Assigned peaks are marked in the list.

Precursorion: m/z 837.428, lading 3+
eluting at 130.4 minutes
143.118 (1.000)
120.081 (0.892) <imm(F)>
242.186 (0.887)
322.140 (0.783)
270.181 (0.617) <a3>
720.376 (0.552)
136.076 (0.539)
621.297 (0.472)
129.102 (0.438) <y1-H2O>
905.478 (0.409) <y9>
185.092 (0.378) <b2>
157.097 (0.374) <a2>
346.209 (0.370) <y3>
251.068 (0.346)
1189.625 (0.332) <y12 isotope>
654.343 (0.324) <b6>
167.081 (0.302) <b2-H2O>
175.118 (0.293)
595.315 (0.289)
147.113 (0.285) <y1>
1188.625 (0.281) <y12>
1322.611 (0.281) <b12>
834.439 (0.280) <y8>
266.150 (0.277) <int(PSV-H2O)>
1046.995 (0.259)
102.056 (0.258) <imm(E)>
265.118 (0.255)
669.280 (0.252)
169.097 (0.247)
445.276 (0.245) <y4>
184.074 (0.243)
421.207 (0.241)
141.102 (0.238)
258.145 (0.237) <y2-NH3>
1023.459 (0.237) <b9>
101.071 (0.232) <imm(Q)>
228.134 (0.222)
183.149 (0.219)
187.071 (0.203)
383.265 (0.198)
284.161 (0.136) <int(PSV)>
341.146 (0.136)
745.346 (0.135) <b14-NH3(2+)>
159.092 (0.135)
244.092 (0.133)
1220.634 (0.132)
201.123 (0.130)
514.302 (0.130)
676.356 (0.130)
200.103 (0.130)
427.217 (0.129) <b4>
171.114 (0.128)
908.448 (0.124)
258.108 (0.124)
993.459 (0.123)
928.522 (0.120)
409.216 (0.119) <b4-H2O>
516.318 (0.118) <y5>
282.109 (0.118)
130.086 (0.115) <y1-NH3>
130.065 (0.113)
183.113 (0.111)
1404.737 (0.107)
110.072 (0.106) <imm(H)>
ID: SPLENLSEH[+15.9949]LADPSVANGFAVAQK (prob. 35%); or something unlisted (prob. 65%)
Precursor neutral mass: 2509.262 Da

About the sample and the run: Sample species: Chlorella vulgaris. Sample details: material: whole cells; treatment: spark discharge; extract: pellet; time: directly processed. Proteins were subjected to digestion with trypsin. Spectra were acquired by HCD fragmentation; the instrument was Q Exactive.